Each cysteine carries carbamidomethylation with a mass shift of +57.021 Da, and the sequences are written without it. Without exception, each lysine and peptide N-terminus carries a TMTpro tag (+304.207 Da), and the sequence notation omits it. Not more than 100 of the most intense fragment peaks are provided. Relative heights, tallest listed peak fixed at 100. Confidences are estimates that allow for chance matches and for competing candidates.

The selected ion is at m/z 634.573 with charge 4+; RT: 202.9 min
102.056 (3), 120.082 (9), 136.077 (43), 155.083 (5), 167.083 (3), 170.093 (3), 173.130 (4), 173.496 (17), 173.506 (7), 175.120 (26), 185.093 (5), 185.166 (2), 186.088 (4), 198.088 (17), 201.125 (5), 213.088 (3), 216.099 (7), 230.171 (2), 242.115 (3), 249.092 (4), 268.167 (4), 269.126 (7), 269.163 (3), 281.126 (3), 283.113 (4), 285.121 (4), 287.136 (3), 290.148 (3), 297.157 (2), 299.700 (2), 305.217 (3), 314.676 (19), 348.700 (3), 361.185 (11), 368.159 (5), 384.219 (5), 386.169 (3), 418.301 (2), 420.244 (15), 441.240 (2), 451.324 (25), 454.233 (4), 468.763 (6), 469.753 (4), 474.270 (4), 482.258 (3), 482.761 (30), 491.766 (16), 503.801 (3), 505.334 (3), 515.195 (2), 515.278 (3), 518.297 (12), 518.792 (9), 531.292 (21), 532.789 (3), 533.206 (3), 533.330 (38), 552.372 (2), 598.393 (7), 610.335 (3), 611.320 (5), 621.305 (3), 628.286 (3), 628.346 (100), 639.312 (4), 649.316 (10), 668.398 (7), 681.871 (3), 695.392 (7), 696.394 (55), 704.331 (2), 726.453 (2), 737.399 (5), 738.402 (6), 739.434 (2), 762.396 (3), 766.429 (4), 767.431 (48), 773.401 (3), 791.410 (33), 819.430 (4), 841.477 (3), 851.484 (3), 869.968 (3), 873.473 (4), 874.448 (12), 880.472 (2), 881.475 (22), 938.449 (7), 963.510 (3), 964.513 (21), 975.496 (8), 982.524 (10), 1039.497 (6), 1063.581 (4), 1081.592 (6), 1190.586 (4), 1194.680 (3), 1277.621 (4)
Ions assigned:
628.346,y6
696.394,b3
767.431,b4
136.077,immonium Y
533.330,b2
791.410,y7
175.120,y1
881.475,b5
531.292,y5
964.513,b6-H2O
314.676,y6²⁺
198.088,internal NT-H2O
420.244,b1
874.448,y8-CH4SO
361.185,y3
982.524,b6
975.496,y9-CH4SO
269.126,internal ANT-H2O
668.398,a3
216.099,internal NT
938.449,y8
1081.592,b7
1039.497,y9
155.083,internal PG
201.125,internal TV
611.320,y6-NH3
249.092,internal TM[Oxidation]
268.167,internal PGI
173.130,internal TV-CO
186.088,internal AN
1277.621,y13-CH4SO
1190.586,y12-CH4SO
454.233,internal PGIAD
474.270,y4
1063.581,b7-H2O
505.334,a2
305.217,whole tag
290.148,y2
287.136,internal ANT
1194.680,b8
773.401,y7-H2O
610.335,y6-H2O
739.434,a4
Assignment: DLYANTVLSGGTTM[Oxidation]YPGIADR (prob. 50%) or DLYANTVLSGGTTM[Oxidation]YPGLADR (prob. 50%)
Observed mass: 2534.263 Da

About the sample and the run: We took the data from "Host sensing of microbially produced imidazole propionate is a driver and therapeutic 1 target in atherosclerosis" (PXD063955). organism=Mus musculus. The sample was digested using trypsin. How were the spectra acquired? On Orbitrap Fusion, using HCD.